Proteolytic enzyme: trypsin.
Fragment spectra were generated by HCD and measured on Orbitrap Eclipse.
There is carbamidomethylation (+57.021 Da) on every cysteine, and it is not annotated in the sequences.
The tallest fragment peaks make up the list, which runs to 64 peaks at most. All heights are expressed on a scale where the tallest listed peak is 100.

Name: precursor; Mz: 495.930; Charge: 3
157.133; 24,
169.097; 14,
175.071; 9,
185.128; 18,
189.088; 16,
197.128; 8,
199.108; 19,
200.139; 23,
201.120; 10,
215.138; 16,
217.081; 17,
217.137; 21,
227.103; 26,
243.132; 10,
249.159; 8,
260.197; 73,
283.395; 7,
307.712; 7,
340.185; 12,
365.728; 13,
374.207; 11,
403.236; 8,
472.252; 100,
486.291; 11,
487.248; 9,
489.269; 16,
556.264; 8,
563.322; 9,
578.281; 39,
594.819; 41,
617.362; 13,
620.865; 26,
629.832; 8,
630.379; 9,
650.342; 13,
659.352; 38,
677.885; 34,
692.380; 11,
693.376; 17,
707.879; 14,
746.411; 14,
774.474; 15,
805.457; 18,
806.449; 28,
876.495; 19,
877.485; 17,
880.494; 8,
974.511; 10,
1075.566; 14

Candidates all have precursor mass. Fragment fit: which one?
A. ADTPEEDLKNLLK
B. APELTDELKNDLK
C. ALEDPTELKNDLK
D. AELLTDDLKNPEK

Pick B, APELTDELKNDLK. How many b and y ions match? 2 for A, 10 for B, 6 for C and 2 for D.

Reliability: 99%
Fragment ions: 472.252 y_12^3 | 260.197 y_2 | 594.819 y_10^2 | 659.352 y_11^2 | 489.269 y_4 | 1075.566 y_9 | 169.097 b_2 | 707.879 y_12^2 | 365.728 y_6^2 | 650.342 y_11-18^2 | 617.362 y_5 | 340.185 int. PEL | 974.511 y_8 | 556.264 int. PELTD